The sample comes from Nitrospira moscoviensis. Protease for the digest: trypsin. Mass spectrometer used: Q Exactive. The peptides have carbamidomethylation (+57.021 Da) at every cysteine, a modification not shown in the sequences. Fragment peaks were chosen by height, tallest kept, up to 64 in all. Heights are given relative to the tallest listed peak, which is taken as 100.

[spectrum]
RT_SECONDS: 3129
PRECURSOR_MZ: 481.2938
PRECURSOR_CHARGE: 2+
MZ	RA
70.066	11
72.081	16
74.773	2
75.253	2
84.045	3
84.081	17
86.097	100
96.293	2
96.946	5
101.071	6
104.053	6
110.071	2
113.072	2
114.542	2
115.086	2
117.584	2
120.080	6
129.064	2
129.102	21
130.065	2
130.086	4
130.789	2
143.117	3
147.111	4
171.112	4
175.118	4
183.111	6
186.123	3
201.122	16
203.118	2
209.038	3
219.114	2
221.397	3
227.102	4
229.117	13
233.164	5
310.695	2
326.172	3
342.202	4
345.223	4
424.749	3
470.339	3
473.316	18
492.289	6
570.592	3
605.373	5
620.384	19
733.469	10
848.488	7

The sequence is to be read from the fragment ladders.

Precursor m/z 481.2938, charge 2+, neutral mass 960.573 Da.

y series | from C-terminus | start H2O + H+ (19.018):
y1 147.111: +128.093 = K
y? 473.316: +326.205 = a gap (residues unknown)
y? 620.384: +147.068 = F
y? 733.469: +113.085 = L/I
y? 848.488: +115.019 = D
From the last y ion up to MH+: 113.09 = L/I

b series, N-terminal residue first, counted from a proton (1.007):
b2 229.117: +228.110 = a gap, perhaps D + L/I, or E + V, or M + P
b3 342.202: +113.085 = L/I

So far the sequence reads LDLF(326.205 Da)K, with masses in place of the unread parts. Read L as L or I.

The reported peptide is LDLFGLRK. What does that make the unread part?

326.205: GLR, 326.207 by calculation
Its calculated mass is 960.576 Da, and the precursor gives 960.573.

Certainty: 99%
Interpreted peaks: 84.081 (imm(K-17)); 86.097 (imm(L/I)); 120.080 (imm(F)); 129.102 (y1-18); 130.086 (y1-17); 143.117 (int(GL-28)); 147.111 (y1); 171.112 (int(GL)); 201.122 (a2); 229.117 (b2); 310.695 (y5^2+); 342.202 (b3); 424.749 (y7^2+); 473.316 (y4); 620.384 (y5); 733.469 (y6); 848.488 (y7)